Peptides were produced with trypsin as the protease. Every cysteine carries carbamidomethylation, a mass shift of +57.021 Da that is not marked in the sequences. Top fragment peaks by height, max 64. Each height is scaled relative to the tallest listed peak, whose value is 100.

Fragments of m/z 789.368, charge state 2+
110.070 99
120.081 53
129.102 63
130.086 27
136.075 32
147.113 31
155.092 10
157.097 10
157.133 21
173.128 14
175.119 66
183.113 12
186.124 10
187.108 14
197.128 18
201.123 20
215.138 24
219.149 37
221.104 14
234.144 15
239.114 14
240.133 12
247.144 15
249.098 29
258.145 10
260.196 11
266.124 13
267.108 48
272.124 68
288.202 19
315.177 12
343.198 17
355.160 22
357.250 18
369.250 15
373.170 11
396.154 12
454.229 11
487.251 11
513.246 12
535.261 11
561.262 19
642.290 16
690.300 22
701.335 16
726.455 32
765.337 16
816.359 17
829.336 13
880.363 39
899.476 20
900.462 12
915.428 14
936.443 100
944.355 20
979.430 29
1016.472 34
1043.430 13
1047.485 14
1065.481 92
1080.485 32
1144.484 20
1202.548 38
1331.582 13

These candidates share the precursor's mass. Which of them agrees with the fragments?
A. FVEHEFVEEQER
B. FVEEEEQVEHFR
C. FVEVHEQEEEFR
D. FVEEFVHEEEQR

FVEHEFVEEQER, choice A.

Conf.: firm
Peak labels: y7 = 936.443 | imm H = 110.070 | y8 = 1065.481 | y1 = 175.119 | imm F = 120.081 | y9 = 1202.548 | a2 = 219.149 | y5 = 690.300 | y4 = 561.262 | b5 = 642.290 | b2 = 247.144 | y8-H2O = 1047.485 | y10 = 1331.582 | b4 = 513.246 | internal EHE = 396.154